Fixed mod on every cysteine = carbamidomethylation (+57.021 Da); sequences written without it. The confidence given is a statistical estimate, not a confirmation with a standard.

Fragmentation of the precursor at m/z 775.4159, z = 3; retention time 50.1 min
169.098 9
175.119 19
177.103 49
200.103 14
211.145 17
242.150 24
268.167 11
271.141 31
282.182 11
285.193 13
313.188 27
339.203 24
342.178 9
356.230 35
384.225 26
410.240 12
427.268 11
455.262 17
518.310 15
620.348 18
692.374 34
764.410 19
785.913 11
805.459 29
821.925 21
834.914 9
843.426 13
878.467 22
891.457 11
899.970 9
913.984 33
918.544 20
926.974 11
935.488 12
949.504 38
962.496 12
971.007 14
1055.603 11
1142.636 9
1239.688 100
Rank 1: AAAGLAALDCK[Carbamyl]PSHLISSPFVR
Confidence in the match: fairly high, 85%
Formula: C102H166N30O30S; Error: +6.5 ppm; Backbone bonds with an ion: 14 of 21; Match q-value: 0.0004; Source protein: Phosphohistidine phosphatase SixA (NITINOP_2310, A0A0S4KZY8); Taxon: Candidatus Nitrospira; Precursor neutral mass: 2323.226 Da; Order taken from the database: A1-G4, C10-K11, P19-V21
Fragment ions: 1239.688 = y11, 356.230 = a5, 692.374 = y6, 271.141 = b4, 805.459 = y7, 313.188 = internal-AAGL, 384.225 = b5, 242.150 = internal-AGL, 918.544 = y8, 175.119 = y1, 620.348 = y11²⁺, 455.262 = b6, 518.310 = y4, 200.103 = internal-AAG, 971.007 = y17²⁺, 843.426 = y14²⁺, 935.488 = y16²⁺, 962.496 = y17-NH3²⁺, 785.913 = y13²⁺, 427.268 = a6, 926.974 = y16-NH3²⁺, 891.457 = y15-NH3²⁺, 1055.603 = y9, 899.970 = y15²⁺, 834.914 = y14-NH3²⁺, 1142.636 = y10

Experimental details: Taxonomy: Candidatus Nitrospira inopinata. Protease for the digest: trypsin. The spectra come from Q Exactive HF, and fragmentation was by HCD.